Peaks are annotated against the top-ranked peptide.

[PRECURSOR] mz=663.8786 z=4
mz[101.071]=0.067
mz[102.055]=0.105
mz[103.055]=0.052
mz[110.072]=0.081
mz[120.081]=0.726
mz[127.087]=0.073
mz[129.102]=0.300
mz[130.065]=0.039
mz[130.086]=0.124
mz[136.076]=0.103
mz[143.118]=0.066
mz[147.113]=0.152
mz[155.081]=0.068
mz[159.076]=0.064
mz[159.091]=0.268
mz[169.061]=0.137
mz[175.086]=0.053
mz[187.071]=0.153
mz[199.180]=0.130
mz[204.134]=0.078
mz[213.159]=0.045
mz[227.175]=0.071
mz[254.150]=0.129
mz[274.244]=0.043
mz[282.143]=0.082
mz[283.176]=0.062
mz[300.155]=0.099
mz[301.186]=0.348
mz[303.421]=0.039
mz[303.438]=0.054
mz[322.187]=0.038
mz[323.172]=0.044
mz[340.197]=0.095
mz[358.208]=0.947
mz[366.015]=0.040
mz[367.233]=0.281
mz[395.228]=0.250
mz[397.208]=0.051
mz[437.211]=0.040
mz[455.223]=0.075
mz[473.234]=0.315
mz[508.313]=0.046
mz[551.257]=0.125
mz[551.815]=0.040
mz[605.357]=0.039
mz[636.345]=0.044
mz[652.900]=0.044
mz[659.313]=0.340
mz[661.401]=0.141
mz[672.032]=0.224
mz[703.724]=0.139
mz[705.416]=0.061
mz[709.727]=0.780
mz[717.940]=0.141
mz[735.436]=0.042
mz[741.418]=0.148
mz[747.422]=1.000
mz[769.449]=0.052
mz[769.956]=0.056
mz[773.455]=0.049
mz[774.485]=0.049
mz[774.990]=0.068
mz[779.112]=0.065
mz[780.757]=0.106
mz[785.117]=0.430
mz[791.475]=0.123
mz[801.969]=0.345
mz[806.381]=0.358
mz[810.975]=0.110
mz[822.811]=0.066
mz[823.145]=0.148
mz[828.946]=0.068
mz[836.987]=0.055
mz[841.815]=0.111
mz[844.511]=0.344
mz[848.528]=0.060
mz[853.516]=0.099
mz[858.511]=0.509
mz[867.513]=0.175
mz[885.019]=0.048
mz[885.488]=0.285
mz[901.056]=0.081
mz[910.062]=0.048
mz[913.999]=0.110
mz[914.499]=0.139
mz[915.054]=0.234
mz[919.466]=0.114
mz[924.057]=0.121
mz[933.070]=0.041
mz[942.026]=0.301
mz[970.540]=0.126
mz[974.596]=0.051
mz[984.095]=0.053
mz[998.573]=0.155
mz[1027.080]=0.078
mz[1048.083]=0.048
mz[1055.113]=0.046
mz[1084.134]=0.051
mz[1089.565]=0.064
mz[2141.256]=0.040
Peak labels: {"147.113": "y1", "204.134": "y2", "301.186": "y3", "358.208": "y4", "473.234": "y5", "659.313": "y6", "806.381": "y7", "919.466": "y8", "1089.565": "y10", "672.032": "y18^3", "709.727": "y19^3", "747.422": "y20^3", "785.117": "y21^3", "822.811": "y22^3", "841.815": "y23^3", "187.071": "b2", "300.155": "b3", "810.975": "b15^2", "867.513": "b16^2", "924.057": "b17^2", "129.102": "y1-18", "130.086": "y1-17", "283.176": "y3-18", "340.197": "y4-18", "455.223": "y5-18", "828.946": "y15-17^2", "169.061": "b2-18", "282.143": "b3-18", "395.228": "b4-18", "508.313": "b5-18", "773.455": "b14-18^2", "801.969": "b15-18^2", "858.511": "b16-18^2", "915.054": "b17-18^2", "102.055": "a1", "159.076": "a2", "127.087": "internal-GP-28", "155.081": "internal-GP", "199.180": "internal-LL-28", "227.175": "internal-LL", "120.081": "immonium F", "159.091": "immonium W", "823.145": "y22^3 13C"}
Likeliest peptide: EGLLLLSRPDRVTIGLLFWDGPGK
Assignment confidence: 0.99
Modifications: none; Calculated mass: 2651.4799 Da; Precursor mass error: +2.0 ppm; Share of listed intensity explained: 67%; Backbone bonds with an ion: 16 of 23; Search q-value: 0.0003; From protein: Inter-alpha-trypsin inhibitor heavy chain H4 (ITIH4, Q3T052); Taxon: Bos taurus

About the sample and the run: The study covers Homo sapiens and Mycobacterium tuberculosis H37Rv. Recorded for this sample: material: exhaled breath condensate; extract: total protein, trypsin digest. The proteins were cleaved with trypsin. Note that the instrument was Q Exactive HF-X.